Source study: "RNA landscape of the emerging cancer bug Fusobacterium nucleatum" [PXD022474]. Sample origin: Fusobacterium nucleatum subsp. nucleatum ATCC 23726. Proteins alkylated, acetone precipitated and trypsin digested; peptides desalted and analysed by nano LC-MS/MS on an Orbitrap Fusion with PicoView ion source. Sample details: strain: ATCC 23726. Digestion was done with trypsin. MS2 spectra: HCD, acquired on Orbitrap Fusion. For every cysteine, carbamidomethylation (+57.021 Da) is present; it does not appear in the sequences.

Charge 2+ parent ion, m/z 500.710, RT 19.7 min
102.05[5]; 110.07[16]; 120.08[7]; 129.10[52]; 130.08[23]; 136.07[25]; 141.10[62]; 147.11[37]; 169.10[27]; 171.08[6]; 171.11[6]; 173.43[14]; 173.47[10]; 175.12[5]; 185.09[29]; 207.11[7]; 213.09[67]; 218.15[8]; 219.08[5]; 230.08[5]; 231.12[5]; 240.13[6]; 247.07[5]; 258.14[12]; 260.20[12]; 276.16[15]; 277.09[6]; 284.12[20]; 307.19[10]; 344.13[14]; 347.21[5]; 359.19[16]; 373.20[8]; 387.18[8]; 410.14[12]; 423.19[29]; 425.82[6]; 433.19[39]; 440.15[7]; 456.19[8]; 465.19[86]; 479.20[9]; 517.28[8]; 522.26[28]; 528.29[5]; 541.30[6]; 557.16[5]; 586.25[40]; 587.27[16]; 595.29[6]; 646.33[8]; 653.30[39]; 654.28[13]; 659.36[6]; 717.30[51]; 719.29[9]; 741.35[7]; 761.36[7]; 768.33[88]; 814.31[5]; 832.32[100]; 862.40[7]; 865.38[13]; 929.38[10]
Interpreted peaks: 102.05 -> immonium E; 129.10 -> y1-H2O; 130.08 -> y1-NH3; 136.07 -> immonium Y; 141.10 -> a2; 147.11 -> y1; 169.10 -> b2; 185.09 -> int(PD-CO); 213.09 -> int(PD); 258.14 -> y2-H2O; 276.16 -> y2; 277.09 -> int(M[+15.9949]E); 284.12 -> b3; 344.13 -> int(PDM); 359.19 -> y3-CH4SO; 410.14 -> int(DMY); 423.19 -> y3; 433.19 -> y7-CH4SO 2+; 440.15 -> int(YM[+15.9949]E); 456.19 -> y7-H2O 2+; 465.19 -> y7 2+; 522.26 -> y4-CH4SO; 586.25 -> y4; 653.30 -> y5-CH4SO; 717.30 -> y5; 768.33 -> y6-CH4SO; 814.31 -> y6-H2O; 832.32 -> y6; 865.38 -> y7-CH4SO; 929.38 -> y7
Proposed sequence: APDMYM[+15.9949]EK (0.99)
PTMs: oxidation on M6 | Molecular formula: C42H65N9O15S2 | Calculated monoisotopic mass: 999.4042 Da | Explained intensity: 78% | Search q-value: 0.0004 | Organism: Fusobacterium nucleatum | Measured neutral mass: 999.405 Da | Order taken from the database: none